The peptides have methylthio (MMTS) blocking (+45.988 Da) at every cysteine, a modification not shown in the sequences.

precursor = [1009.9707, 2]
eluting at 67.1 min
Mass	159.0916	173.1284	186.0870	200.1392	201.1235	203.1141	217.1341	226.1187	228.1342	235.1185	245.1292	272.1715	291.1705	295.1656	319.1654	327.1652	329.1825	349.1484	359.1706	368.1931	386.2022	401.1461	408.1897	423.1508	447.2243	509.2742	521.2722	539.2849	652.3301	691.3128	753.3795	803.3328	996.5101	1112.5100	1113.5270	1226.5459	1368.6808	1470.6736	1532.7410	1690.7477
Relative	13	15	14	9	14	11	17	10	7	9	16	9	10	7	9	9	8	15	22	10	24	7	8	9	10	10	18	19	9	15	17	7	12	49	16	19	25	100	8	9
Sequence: SLQGYPFNPCLTE(me)AQYK [very likely]
Formula: C91H135N21O27S2 | Monoisotopic mass: 2017.9278 Da | Intensity explained: 60% | Cleavages seen: 9 of 16 | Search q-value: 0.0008 | Measured neutral mass: 2017.927 Da | Order not shown by the fragments: S1-L2, P6-F7, P9-L11, A14-K17
Identified fragments: 173.1284 -> a2, 186.0870 -> internal-QG, 201.1235 -> b2, 217.1341 -> internal-PF-CO, 245.1292 -> internal-PF, 329.1825 -> b3, 349.1484 -> internal-QGY, 359.1706 -> internal-PFN, 368.1931 -> b4-H2O, 386.2022 -> b4, 408.1897 -> internal-YPF, 509.2742 -> y4, 652.3301 -> y5, 753.3795 -> y6, 1112.5100 -> y9, 1226.5459 -> y10, 1470.6736 -> y12, 1690.7477 -> y14

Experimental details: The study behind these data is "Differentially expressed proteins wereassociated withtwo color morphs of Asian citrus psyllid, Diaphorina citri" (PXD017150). Sample source (organism): Diaphorina citri. The study compares protein profiles of blue and non-blue (gray and yellow) color morphs of the Asian citrus psyllid, which differ in flight capacity and in how efficiently they transmit the Huanglongbing-associated bacterium. It also asks how infection with that bacterium changes the abundance of immunity-related proteins in each morph. The peptides result from digestion with trypsin. The data come from Q Exactive.